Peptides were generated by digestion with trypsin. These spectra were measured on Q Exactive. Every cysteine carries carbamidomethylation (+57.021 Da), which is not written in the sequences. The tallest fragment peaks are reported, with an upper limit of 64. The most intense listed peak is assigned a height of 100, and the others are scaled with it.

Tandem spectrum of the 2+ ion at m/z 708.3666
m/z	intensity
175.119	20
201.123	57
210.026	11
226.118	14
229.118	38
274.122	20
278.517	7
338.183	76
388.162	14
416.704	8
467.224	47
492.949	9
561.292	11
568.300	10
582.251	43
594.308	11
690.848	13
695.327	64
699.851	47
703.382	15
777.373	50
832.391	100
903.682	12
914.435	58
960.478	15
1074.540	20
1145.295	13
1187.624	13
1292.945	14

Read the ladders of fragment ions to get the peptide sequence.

The precursor, m/z 708.3666 with charge state 2+, has neutral mass 1414.719 Da.

y series, reading in from the C-terminus, initial value water plus a proton (19.018):
y1 175.119: +156.101 = R
y2 338.183: +163.064 = Y
y3 467.224: +129.041 = E
y4 582.251: +115.027 = D
y5 695.327: +113.076 = L/I
y6 832.391: +137.064 = H
y7 960.478: +128.087 = K
y8 1074.540: +114.062 = N
y9 1187.624: +113.084 = L/I
Gap from the last y ion to MH+: 228.10 = a gap, perhaps D + L/I, or E + V, or M + P, or N + N

Combined: [gap 228.10]LNKHLDEYR. These steps give only the mass of each gap. Any L could be I.

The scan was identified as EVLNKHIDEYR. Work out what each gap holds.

EV accounts for the 228.10 gap (calc. 228.111).
Total: 1414.720 Da calculated, 1414.719 Da from the precursor.

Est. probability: 0.99
Ions assigned:
y1 175.12
a2 201.12
b2 229.12
y2 338.18
y6++ 416.70
y3 467.22
y4 582.25
y9++ 594.31
y5 695.33
parent-NH3++ 699.85
b6-H2O 703.38
y6 832.39
y7 960.48
y8 1074.54
y9 1187.62